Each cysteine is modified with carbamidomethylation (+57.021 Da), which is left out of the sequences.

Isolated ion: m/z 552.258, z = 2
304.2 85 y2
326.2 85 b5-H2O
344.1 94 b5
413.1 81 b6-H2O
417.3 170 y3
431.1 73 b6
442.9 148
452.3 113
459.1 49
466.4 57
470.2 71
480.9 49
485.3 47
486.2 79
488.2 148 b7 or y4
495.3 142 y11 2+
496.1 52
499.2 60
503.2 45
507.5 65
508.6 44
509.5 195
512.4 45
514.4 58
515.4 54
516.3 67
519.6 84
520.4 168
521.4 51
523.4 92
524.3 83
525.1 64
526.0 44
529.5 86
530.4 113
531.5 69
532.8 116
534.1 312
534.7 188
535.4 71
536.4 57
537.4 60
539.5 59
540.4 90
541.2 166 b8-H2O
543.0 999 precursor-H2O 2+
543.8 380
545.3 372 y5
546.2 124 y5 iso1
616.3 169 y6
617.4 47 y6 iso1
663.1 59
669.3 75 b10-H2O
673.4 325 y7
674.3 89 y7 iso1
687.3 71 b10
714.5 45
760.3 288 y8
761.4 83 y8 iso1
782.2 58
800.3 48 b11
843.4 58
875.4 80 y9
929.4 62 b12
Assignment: GGGGDSGAGALER
P(correct): 99%
Mods: none
Chemical formula: C42H70N16O19
Theoretical neutral mass: 1102.5003 Da
Bonds covered: 9 of 12
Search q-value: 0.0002
Measured neutral mass: 1102.501 Da
Cleavage: one end was not made by the enzyme

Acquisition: Tandem mass spectra were obtained on Orbitrap Fusion ETD by means of CID fragmentation. Fragment masses are of low resolution, good to about 0.5 m/z. These are synthetic peptides, not a digest.